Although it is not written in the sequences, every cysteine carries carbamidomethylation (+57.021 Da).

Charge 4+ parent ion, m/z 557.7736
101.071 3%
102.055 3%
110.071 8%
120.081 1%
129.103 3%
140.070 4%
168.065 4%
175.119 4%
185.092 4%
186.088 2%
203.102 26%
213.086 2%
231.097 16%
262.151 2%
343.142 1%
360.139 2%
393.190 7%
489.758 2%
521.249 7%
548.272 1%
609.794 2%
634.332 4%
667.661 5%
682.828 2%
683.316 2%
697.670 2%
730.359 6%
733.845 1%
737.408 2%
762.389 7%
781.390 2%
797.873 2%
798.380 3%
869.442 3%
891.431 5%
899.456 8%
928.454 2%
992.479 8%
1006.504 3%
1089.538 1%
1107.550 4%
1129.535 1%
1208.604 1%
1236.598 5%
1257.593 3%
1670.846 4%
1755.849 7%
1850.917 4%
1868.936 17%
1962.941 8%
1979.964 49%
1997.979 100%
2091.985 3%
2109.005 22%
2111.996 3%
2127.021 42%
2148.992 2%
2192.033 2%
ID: TEELNREVAGHTEQLQMSR
Conf.: secure, 99%
Alternatives: none
Molecular formula: C90H150N30O34S | Error: +0.1 ppm | Share of listed intensity explained: 80% | Backbone bonds with an ion: 14 of 18 | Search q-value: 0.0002 | Source protein: Keratin, type I cytoskeletal 19 (KRT19, P08727) | Residues: 275-293 | Organism: Homo sapiens | Observed mass: 2227.065 Da | Order not shown by the fragments: N5-V8, A9-G10
Interpreted peaks:
101.071 3% = Imm-Q
102.055 3% = Imm-E
110.071 8% = Imm-H
120.081 1% = ?
129.103 3% = ?
140.070 4% = ?
168.065 4% = ?
175.119 4% = y1
185.092 4% = ?
186.088 2% = ?
203.102 26% = a2
213.086 2% = b2-H2O
231.097 16% = b2
262.151 2% = y2
343.142 1% = ?
360.139 2% = b3
393.190 7% = y3
489.758 2% = ?
521.249 7% = y4
548.272 1% = ?
609.794 2% = b11-H2O^2+
634.332 4% = y5
667.661 5% = ?
682.828 2% = ?
683.316 2% = ?
697.670 2% = ?
730.359 6% = ?
733.845 1% = b13^2+
737.408 2% = ?
762.389 7% = y6
781.390 2% = ?
797.873 2% = b14^2+
798.380 3% = b14^2+ M+1
869.442 3% = ?
891.431 5% = y7
899.456 8% = ?
928.454 2% = ?
992.479 8% = y8
1006.504 3% = ?
1089.538 1% = ?
1107.550 4% = ?
1129.535 1% = y9
1208.604 1% = a11
1236.598 5% = b11
1257.593 3% = y11
1670.846 4% = ?
1755.849 7% = y15
1850.917 4% = y16-H2O
1868.936 17% = y16
1962.941 8% = ?
1979.964 49% = y17-H2O
1997.979 100% = y17
2091.985 3% = ?
2109.005 22% = y18-H2O
2111.996 3% = ?
2127.021 42% = y18
2148.992 2% = ?
2192.033 2% = ?

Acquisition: Sample: Homo sapiens. The proteins were cleaved with trypsin. These spectra were measured on Q Exactive Plus. Charge deconvolution was applied to those fragments whose charge was readable.